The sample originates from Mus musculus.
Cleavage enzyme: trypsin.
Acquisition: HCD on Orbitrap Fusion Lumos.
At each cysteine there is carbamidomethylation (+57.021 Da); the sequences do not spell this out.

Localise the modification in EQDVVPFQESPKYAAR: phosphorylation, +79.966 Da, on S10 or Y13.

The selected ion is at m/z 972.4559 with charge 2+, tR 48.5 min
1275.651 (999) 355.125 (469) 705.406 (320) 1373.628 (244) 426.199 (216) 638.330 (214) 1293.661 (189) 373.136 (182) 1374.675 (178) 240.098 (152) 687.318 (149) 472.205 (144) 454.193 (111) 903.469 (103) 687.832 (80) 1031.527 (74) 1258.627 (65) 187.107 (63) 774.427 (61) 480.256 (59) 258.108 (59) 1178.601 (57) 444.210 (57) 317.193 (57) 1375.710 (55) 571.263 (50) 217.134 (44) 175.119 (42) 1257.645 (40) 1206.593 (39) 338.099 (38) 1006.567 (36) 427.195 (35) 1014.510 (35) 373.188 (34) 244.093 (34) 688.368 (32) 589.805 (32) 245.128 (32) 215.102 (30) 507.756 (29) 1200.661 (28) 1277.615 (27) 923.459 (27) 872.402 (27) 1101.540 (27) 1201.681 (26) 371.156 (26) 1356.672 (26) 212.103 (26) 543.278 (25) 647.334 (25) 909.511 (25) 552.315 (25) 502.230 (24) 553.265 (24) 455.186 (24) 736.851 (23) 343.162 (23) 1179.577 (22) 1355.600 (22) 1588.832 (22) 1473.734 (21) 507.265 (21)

For y4 at 480.256 and y6 at 705.406, S10 gives a match and placement on Y13 gives none. Position of the modification: S10. Written out: EQDVVPFQES(ph)PKYAAR.

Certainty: high, 99%
Ion assignments:
- y1, 175.119
- internal DV-CO, 187.107
- internal DV, 215.102
- internal PF-CO, 217.134
- b2-H2O, 240.098
- internal QD, 244.093
- internal PF, 245.128
- b2, 258.108
- y3, 317.193
- internal QDV, 343.162
- b3-H2O, 355.125
- b3, 373.136
- internal PFQ, 373.188
- a4, 444.210
- b4-H2O, 454.193
- b4, 472.205
- y4, 480.256
- internal PFQE, 502.230
- b5-H2O, 553.265
- y10-H3PO4 2+, 589.805
- y11-H3PO4 2+, 638.330
- y11 2+, 687.318
- y6, 705.406
- y12 2+, 736.851
- y7-H3PO4, 774.427
- y7, 872.402
- y8-H3PO4, 903.469
- prec-H3PO4 2+, 923.459
- y9-H3PO4, 1031.527
- y10-H3PO4, 1178.601
- y11-H3PO4, 1275.651
- y11, 1373.628